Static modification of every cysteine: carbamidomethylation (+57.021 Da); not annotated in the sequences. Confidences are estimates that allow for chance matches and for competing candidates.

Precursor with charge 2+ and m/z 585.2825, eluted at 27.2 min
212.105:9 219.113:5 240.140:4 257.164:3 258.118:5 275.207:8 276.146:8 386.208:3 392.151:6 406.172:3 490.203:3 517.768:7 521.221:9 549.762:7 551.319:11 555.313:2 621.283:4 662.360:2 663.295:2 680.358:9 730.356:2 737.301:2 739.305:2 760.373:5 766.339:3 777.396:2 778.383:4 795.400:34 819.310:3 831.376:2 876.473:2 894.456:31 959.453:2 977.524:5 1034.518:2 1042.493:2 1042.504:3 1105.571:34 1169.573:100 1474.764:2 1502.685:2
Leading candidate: AGM[+15.9949]VDEFEKK, 99%
Modifications: oxidation on M3; Formula: C50H80N12O18S; Calculated monoisotopic mass: 1168.5434 Da; Precursor error: +6.0 ppm; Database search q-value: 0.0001; Precursor neutral mass: 1168.550 Da; Order not fixed by the main ion series: G2-M3, F7-E8
Annotated peaks: 212.105 = b3-CH4SO+, 275.207 = y2+, 490.203 = b5+, 549.762 = y9++, 551.319 = y4+, 662.360 = y5-H2O+, 680.358 = y5+, 795.400 = y6+, 894.456 = y7+, 959.453 = b9-CH4SO+, 1034.518 = y9-CH4SO+

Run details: In terms of species, the sample is from Xenopus laevis. Formaldehyde cross-linked nuclei, sonication, immunoprecipitation with anti-Plk1 or pre-immune serum on protein A Sepharose, short SDS-PAGE, in-gel trypsin digestion; nanoRSLC C18 75 cm, 180 min gradient, TripleTOF 4600, DDA top 20 CID. Protease for the digest: trypsin. Tandem mass spectra were obtained on TripleTOF 4600.